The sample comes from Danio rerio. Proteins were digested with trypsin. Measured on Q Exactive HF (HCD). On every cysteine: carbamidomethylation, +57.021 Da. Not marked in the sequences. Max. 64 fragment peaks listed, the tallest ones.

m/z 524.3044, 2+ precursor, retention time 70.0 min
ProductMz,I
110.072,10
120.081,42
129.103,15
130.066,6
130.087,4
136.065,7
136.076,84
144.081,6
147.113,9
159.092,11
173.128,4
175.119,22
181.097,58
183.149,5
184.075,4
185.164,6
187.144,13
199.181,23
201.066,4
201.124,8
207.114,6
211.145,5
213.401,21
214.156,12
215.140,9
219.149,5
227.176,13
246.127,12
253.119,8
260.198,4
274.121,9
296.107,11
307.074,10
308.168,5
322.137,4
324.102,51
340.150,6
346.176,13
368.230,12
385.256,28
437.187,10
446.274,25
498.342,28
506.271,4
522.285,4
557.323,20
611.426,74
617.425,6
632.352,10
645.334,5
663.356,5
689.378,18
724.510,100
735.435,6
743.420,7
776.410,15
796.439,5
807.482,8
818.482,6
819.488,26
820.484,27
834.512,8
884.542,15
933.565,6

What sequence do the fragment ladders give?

Precursor record: m/z 524.3044 | charge 2+ | neutral mass 1046.594 Da.

y fragments, read from the C-terminus, starting with one water and one proton (19.018):
y1 175.119: +156.101 = R
y3 385.256: +210.137 = perhaps L/I + P (order unknown)
y4 498.342: +113.086 = L/I
y5 611.426: +113.084 = L/I
y6 724.510: +113.084 = L/I
y7 884.542: +160.032 = C(+57.02)
MH+ - last y ion: 163.06 = Y

b series, N-terminal end first, starting from the mass of a proton (1.007):
b2 324.102: +323.095 = perhaps C(+57.02) + Y (order unknown)
b3 437.187: +113.085 = L/I
b5 663.356: +226.169 = possibly L/I + L/I
Last b ion to whole peptide (MH+, less water): 366.23 = a stretch of undetermined residues

That gives YCLLL{210.137}R; these steps do not settle the rest. Each L may be isoleucine.

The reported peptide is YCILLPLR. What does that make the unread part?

210.137: PL, 210.137 by calculation
Peptide mass: 1046.595 Da (calculated).

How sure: almost certain
What each peak is:
175.119 y1
385.256 y3
498.342 y4
611.426 y5
724.510 y6
884.542 y7
324.102 b2
437.187 b3
663.356 b5
368.230 y3-NH3
296.107 a2
183.149 int. LP-CO
199.181 int. IL-CO
211.145 int. LP
227.176 int. IL
246.127 int. CI-CO
274.121 int. CI
136.076 immonium Y